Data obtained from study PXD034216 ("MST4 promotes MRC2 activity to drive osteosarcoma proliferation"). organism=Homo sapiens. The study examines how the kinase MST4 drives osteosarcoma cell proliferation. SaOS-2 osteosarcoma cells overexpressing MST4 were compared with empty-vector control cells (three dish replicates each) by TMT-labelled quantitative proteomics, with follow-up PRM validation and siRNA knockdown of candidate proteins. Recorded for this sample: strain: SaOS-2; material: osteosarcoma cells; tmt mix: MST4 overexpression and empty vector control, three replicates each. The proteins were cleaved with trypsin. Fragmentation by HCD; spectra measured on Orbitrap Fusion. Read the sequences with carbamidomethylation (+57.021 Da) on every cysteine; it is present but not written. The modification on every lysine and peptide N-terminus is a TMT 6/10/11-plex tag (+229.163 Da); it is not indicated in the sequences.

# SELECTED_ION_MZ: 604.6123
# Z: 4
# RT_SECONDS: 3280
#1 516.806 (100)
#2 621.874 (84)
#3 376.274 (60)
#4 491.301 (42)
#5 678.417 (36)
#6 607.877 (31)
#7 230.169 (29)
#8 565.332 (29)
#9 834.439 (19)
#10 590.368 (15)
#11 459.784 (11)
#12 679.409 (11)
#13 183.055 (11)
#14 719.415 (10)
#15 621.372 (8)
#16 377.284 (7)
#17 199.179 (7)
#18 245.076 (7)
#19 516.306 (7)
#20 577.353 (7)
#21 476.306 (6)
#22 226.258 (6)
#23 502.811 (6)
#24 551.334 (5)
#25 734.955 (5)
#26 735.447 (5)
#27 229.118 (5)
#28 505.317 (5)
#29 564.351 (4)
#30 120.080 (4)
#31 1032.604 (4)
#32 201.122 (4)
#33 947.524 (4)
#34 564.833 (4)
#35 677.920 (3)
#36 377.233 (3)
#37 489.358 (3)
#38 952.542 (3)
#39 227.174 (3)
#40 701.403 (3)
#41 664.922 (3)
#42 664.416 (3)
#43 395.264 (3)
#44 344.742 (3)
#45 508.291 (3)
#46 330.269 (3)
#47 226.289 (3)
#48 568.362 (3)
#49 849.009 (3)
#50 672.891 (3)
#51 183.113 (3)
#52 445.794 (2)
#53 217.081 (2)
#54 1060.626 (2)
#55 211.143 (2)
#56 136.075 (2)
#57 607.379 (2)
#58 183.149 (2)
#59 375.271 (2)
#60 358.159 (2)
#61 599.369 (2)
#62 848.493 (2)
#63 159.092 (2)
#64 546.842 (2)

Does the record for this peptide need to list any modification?
No, none to report.

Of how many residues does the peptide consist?
Residue count: 15.

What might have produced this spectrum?
TKTENPLILIDEVDK [0.99]

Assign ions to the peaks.
516.806 [b5²⁺], 621.874 [b7²⁺], 376.274 [y1], 491.301 [y2], 678.417 [b8²⁺], 230.169 [intact tag], 565.332 [b6²⁺], 834.439 [y5], 590.368 [y3], 459.784 [b4²⁺], 719.415 [y4], 199.179 [int(LI-CO)], 245.076 [int(DE)], 734.955 [b9²⁺], 229.118 [int(ID)], 1032.604 [b5], 201.122 [int(ID-CO)], 947.524 [y6], 227.174 [int(LI)], 701.403 [y4-H2O], 395.264 [b3²⁺], 344.742 [b2²⁺], 508.291 [b5-NH3²⁺], 849.009 [b11²⁺], 217.081 [int(DE-CO)], 211.143 [int(PL)], 183.149 [int(PL-CO)], 358.159 [int(IDE)]

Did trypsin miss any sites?
Count: 1. Location: after K2.

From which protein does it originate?
Lon protease homolog, mitochondrial (LONP1, P36776), residues 580 to 594.